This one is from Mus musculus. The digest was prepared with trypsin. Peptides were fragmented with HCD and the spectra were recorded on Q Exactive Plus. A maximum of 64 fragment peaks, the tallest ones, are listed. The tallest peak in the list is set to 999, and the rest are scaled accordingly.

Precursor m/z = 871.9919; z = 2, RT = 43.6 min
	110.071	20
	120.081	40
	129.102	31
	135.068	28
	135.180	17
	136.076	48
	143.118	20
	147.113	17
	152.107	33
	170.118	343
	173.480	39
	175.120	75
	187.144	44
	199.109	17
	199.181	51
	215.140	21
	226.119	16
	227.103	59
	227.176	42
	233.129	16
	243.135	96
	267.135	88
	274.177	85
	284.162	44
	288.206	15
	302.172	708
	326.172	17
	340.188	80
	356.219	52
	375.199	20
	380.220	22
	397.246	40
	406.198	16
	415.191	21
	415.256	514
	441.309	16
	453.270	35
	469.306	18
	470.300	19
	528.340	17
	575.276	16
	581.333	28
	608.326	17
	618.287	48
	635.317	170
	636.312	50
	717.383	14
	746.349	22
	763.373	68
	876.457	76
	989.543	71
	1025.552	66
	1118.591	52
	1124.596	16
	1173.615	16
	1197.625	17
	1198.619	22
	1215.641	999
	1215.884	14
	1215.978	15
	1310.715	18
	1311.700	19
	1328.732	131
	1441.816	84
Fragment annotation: y1 +R = 175.12; y3 +AE = 375.20; y5 +PY = 635.32; y6 +Q = 763.37; y7 +L = 876.46; y8 +L = 989.54; y9 +E = 1118.59; y10 +P = 1215.64; y10++ = 608.33; y11 +L = 1328.73; y12 +L = 1441.82; b2 +SK[+86.0368] = 302.17; b3 +L = 415.26; b4 +L = 528.34; y5-NH3 = 618.29; y6-NH3 = 746.35; y10-H2O = 1197.63; y10-NH3 = 1198.62; y11-H2O = 1310.72; y11-NH3 = 1311.70; b2-H2O = 284.16; b3-H2O = 397.25; a2 = 274.18; internal PE-CO = 199.11; internal LL-CO = 199.18; internal EL-CO = 215.14; internal QP = 226.12; internal PE = 227.10; internal LL = 227.18; internal EL = 243.14; internal LPE = 340.19; internal ELL = 356.22; internal K[+86.0368]LL = 441.31; internal LLPE = 453.27; internal PELLQ = 581.33; Y immonium = 136.08
Proposed peptide: SK[+86.0368]LLPELLQPYAER
Reliability: high
Mods: hydroxyisobutyrylation on K2
Chemical formula: C80H131N19O24
Calculated monoisotopic mass: 1741.9614 Da
Precursor error: +4.5 ppm
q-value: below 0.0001
Protein: Bifunctional coenzyme A synthase (Coasy, Q9DBL7)
Residues: 233-246
Species: Mus musculus
Observed mass: 1741.969 Da
Residues the ladder does not order: S1-K2, P10-Y11, A12-E13